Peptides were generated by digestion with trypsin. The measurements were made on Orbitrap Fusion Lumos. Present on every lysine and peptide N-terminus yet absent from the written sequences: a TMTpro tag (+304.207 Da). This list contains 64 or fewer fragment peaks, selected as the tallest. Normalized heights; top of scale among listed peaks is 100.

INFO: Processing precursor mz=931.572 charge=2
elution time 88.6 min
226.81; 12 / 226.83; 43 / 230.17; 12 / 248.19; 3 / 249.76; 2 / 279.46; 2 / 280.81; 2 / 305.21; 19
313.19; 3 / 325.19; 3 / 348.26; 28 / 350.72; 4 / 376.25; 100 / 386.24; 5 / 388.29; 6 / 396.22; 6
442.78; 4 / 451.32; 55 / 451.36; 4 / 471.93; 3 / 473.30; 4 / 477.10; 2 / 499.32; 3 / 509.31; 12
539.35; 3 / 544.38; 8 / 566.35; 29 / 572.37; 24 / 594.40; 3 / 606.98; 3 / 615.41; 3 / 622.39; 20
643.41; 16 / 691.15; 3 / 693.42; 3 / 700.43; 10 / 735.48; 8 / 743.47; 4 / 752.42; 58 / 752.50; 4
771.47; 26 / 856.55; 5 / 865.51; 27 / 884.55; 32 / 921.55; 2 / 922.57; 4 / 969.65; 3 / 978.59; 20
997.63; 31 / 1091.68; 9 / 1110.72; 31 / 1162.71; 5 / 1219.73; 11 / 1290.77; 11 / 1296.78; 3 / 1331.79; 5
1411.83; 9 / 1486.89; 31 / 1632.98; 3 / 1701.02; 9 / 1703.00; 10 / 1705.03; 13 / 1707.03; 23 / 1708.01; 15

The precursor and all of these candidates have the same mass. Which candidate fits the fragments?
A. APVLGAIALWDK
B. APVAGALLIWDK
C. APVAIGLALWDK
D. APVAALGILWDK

Candidate B, APVAGALLIWDK. A count of matched b and y ions gives 13 for A, 20 for B, 15 for C and 17 for D.

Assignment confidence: 99%
Fragment matches:
tag ion: 305.21
int AGAL: 313.19
int PVAG: 325.19
a1+: 348.26
b1+: 376.25
int PVAGA: 396.22
y1+: 451.32
b2+: 473.30
int PVAGAL: 509.31
a3+: 544.38
y2+: 566.35
b3+: 572.37
a4+: 615.41
b4+: 643.41
b5+: 700.43
a6+: 743.47
y3+: 752.42
b6+: 771.47
a7+: 856.55
y4+: 865.51
b7+: 884.55
parent-H2O++: 922.57
a8+: 969.65
y5+: 978.59
b8+: 997.63
y6+: 1091.68
b9+: 1110.72
y7+: 1162.71
y8+: 1219.73
y9+: 1290.77
b11+: 1411.83
y11+: 1486.89